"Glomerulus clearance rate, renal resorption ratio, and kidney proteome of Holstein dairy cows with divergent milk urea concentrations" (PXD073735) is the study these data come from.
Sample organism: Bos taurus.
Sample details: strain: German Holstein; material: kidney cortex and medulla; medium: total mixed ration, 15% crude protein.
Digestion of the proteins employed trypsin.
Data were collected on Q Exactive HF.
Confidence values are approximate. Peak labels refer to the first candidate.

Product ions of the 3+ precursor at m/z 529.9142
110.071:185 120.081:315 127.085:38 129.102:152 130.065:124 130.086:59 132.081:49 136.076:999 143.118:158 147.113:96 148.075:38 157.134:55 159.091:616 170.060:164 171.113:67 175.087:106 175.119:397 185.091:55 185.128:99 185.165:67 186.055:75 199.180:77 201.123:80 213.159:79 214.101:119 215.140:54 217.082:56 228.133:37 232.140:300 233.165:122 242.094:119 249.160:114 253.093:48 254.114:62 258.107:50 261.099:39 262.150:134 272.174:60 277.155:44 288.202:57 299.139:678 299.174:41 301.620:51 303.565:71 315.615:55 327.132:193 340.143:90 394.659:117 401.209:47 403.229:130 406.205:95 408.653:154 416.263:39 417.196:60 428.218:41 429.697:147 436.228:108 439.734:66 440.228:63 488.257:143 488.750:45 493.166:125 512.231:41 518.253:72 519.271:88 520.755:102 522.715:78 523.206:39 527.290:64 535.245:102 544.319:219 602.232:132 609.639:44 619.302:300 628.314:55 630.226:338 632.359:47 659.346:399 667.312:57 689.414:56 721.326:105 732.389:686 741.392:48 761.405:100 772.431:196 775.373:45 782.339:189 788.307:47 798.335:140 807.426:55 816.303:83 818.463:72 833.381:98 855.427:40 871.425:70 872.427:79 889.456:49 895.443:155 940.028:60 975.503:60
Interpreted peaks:
175.119 → y1 +R
288.202 → y2 +L
416.263 → y3 +Q
544.319 → y4 +Q
659.346 → y5 +D
772.431 → y6 +L
493.166 → b4
630.226 → b5 +H
315.615 → b5 2+
816.303 → b6 +W
408.653 → b6 2+
522.715 → b8 2+ +LD
527.290 → y4-NH3
602.232 → a5
788.307 → a6
110.071 → immonium H
159.091 → immonium W
Putative peptide: (pyro)-QEHDHWLDQQLR
Match confidence: 99%
Not ruled out: none close
Modifications: cyclisation to pyroglutamate on the N-terminus
Theoretical neutral mass: 1586.7226 Da
Precursor error: -1.2 ppm
Share of listed intensity explained: 25%
From protein: Serine/threonine-protein phosphatase CPPED1 (CPPED1, Q58DC0)
Residues: 179-190
Organism: Bos taurus
Residues the ladder does not order: Q1-D4